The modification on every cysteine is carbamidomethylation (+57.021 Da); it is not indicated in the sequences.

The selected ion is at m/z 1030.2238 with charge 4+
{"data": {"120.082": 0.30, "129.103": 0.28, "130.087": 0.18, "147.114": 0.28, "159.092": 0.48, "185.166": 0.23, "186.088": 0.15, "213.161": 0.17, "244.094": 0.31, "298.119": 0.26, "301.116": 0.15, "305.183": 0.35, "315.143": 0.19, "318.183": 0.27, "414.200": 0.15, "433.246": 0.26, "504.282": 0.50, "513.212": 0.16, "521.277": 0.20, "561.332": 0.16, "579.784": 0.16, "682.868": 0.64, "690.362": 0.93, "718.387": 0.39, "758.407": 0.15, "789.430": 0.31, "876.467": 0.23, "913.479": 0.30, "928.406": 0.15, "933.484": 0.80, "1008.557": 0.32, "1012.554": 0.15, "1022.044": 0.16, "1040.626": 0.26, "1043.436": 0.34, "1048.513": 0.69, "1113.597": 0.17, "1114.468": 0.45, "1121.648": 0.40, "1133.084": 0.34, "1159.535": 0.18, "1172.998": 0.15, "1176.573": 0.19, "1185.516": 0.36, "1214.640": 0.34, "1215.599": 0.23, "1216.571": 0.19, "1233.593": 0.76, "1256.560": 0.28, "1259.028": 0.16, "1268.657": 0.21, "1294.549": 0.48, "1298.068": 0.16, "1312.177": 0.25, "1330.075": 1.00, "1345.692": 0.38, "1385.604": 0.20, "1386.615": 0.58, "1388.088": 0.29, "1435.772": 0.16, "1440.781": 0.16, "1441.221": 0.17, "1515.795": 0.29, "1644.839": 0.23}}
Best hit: (ac)-SWQSYVDDHLM(ox)CDVEGNHLTAAAILGQDGSVWAQSAK (0.90)
Molecular formula: C177H265N49O61S2
Theoretical neutral mass: 4116.8582 Da
Error: +1.9 ppm
Matched intensity: 52%
Backbone bonds with an ion: 16 of 36
Species: Arabidopsis thaliana
Neutral mass: 4116.866 Da
Residues whose order the peaks leave open: S1-L19, T20-A21, S35-A36
Peak assignments:
129.103  y1-H2O+
130.087  y1-NH3+
147.114  y1+
159.092  immonium W
186.088  internal GQ
244.094  internal QD
298.119  b2-H2O+
301.116  internal EGN
305.183  y3+
414.200  internal LGQD
433.246  y4+
504.282  y5+
513.212  b4-H2O+
579.784  y11-H2O++
690.362  y6+
789.430  y7+
876.467  y8+
933.484  y9+
1048.513  y10+
1159.535  y11-NH3+
1172.998  b19++
1176.573  y11+
1216.571  y12-NH3+
1233.593  y12+
1259.028  b21++
1294.549  b22++
1330.075  b23++
1386.615  b24++

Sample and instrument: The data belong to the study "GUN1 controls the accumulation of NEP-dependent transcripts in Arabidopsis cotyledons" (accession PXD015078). The analysed material came from Arabidopsis thaliana. Conditions of this sample: strain: Col-0; genotype: wild type; material: seedlings (cotyledons); treatment: none (no lincomycin); time: 6 days after sowing; extract: soluble protein fraction. Proteins were subjected to digestion with trypsin. The instrument used was Q Exactive.